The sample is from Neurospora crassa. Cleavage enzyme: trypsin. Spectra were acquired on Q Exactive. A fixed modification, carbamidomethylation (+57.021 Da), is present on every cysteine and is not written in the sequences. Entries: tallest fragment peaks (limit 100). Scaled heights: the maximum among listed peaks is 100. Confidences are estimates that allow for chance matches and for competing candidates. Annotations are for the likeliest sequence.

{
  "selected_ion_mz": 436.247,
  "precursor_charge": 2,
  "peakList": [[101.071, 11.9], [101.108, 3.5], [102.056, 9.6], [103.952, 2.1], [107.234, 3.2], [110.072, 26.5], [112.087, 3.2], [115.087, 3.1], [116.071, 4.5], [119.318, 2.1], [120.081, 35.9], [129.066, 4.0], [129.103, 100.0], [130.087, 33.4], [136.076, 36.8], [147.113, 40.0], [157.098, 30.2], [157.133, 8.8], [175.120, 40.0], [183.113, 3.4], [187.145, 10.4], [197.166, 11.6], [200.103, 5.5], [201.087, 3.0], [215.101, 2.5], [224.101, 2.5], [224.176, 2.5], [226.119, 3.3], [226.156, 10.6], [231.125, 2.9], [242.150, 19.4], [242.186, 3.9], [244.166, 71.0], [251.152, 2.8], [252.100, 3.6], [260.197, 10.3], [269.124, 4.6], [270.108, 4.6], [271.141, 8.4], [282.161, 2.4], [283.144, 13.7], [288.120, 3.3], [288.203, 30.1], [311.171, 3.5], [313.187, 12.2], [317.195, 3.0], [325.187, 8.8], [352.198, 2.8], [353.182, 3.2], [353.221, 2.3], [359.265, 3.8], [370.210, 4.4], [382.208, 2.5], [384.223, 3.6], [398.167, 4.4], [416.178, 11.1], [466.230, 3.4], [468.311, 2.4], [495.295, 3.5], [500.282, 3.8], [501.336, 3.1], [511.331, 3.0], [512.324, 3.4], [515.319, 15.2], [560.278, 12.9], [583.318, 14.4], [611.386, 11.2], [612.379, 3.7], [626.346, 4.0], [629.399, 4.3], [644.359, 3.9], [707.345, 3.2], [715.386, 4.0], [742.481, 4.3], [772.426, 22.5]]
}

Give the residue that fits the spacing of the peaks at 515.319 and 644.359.
Difference 129.040, in line with glutamate (E) (residue mass 129.043).

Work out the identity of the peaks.
y1: 147.113
y2: 244.166
y5: 515.319
y6: 644.359
y7: 715.386
y8: 772.426
b2: 157.098
y1-NH3: 130.087
y2-H2O: 226.156
y6-H2O: 626.346
a2: 129.103
AES-H2O internal: 270.108
AES internal: 288.120
imm(K): 101.108
imm(E): 102.056

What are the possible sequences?
VGAESALPK
Confidence: very high
Other contenders: none close